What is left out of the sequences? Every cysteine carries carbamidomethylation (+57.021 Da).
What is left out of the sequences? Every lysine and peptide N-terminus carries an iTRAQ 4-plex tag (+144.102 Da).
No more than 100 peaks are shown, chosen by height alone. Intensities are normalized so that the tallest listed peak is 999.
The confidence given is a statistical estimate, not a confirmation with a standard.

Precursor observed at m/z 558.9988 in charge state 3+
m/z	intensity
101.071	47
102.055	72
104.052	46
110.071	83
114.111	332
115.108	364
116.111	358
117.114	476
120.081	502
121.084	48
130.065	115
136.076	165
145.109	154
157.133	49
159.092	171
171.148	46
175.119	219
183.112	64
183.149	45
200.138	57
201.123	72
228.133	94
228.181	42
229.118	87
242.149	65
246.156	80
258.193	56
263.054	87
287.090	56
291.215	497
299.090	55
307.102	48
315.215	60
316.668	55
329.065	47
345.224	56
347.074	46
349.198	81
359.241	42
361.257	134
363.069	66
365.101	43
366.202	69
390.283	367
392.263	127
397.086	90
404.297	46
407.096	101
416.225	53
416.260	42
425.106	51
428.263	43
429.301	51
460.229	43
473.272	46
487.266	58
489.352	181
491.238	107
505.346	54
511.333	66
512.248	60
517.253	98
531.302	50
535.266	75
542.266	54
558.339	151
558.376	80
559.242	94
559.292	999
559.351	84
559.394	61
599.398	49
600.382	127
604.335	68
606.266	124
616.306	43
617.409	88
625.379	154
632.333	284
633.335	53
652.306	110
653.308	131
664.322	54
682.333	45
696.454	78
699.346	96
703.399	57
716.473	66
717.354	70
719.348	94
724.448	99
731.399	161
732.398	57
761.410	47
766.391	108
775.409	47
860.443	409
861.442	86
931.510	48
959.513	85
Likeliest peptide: GFPWVEVVQVVK
Confidence in the match: 99%
Alternatives: none found
Modifications: only the fixed ones; Theoretical neutral mass: 1673.9748 Da; Mass error: -0.2 ppm; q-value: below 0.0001; Precursor neutral mass: 1673.975 Da; Order not fixed by the main ion series: G1-F2, P3-W4
Peaks accounted for:
ion	m/z
imm. Q	101.071
imm. E	102.055
reporter ion	114.111
reporter ion	115.108
reporter ion	116.111
reporter ion	117.114
imm. F	120.081
imm. F+i	121.084
tag ion	145.109
imm. W	159.092
y1	291.215
b2	349.198
y2	390.283
y3	489.352
PWVE internal	512.248
y4-H2O	599.398
y4-NH3	600.382
a4	604.335
y4	617.409
b4	632.333
b4+i	633.335
a5	703.399
y5	716.473
b5	731.399
b5+i	732.398
b6	860.443
b6+i	861.442
a7	931.510
b7	959.513

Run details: Sampled organism(s): Mus musculus. The sample: material: sperm; itraq mix: Cmtm4 knockout and wild type. Enzyme used for proteolysis: trypsin. The spectra were recorded on Q Exactive.